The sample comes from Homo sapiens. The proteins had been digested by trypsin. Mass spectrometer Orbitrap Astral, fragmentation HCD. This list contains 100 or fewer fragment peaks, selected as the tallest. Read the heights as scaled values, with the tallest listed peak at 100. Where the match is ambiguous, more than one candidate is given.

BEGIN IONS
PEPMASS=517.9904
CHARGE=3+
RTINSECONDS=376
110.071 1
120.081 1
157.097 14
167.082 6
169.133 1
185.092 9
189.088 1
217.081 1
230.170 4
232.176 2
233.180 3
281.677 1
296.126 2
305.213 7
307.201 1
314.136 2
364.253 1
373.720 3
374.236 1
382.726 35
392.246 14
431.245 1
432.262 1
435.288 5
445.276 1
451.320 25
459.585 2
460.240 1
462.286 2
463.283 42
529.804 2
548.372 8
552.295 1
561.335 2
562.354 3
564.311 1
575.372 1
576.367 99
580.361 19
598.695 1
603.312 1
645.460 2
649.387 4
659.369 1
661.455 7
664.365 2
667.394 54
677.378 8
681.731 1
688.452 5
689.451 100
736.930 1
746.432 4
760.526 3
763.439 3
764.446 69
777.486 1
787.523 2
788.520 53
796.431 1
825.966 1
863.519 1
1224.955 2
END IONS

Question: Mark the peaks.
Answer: 451.320 y1 +K[+304.2071]; 580.361 y2 +E; 667.394 y3 +S; 764.446 y4 +P; 382.726 y4^2; 863.519 y5 +V; 432.262 y5^2; 392.246 b1 +[+304.2071]-S; 463.283 b2 +A; 576.367 b3 +I; 689.451 b4 +L; 788.520 b5 +V; 562.354 y2-H2O; 281.677 y2-H2O^2; 649.387 y3-H2O; 746.432 y4-H2O; 373.720 y4-H2O^2; 445.276 b2-H2O; 364.253 a1; 435.288 a2; 548.372 a3; 661.455 a4; 760.526 a5; 157.097 internal PS-CO; 167.082 internal PS-H2O; 185.092 internal PS; 189.088 internal SE-CO; 217.081 internal SE; 296.126 internal PSE-H2O; 314.136 internal PSE; 305.213 tag ion

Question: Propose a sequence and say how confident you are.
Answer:
- [+304.2071]-SAILVPSEK[+304.2071], probability 0.99